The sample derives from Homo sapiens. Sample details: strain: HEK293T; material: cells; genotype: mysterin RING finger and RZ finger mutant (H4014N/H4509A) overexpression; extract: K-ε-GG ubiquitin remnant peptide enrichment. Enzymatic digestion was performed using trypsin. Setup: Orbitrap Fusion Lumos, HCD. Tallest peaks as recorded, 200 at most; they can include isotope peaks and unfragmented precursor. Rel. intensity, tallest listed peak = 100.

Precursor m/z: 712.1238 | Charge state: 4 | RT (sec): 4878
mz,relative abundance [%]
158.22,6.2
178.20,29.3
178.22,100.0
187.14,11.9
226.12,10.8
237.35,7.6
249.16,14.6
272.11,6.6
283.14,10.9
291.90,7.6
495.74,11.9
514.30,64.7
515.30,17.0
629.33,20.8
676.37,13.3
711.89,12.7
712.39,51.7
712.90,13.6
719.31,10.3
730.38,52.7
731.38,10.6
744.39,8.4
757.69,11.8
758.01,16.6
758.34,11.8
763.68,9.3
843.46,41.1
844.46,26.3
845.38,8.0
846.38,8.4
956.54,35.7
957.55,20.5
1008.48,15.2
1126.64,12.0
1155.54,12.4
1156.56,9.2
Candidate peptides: {"YIQEQNEK(+114.04)IYAPQGLLLTDPIER": 0.90}
PTMs: a diglycine remnant of ubiquitin on K8
Formula: C127H201N33O41
Precursor mass error: +0.1 ppm
Cleavages seen: 6 of 22
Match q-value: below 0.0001
Source protein: Golgin subfamily A member 7 (GOLGA7, Q7Z5G4)
Ions assigned:
- 226.12: int(PQ)
- 249.16: a2
- 283.14: int(PQG)
- 514.30: y4
- 515.30: y4 isotope
- 629.33: y5
- 730.38: y6
- 731.38: y6 isotope
- 843.46: y7
- 844.46: y7 isotope
- 956.54: y8
- 957.55: y8 isotope
- 1126.64: y10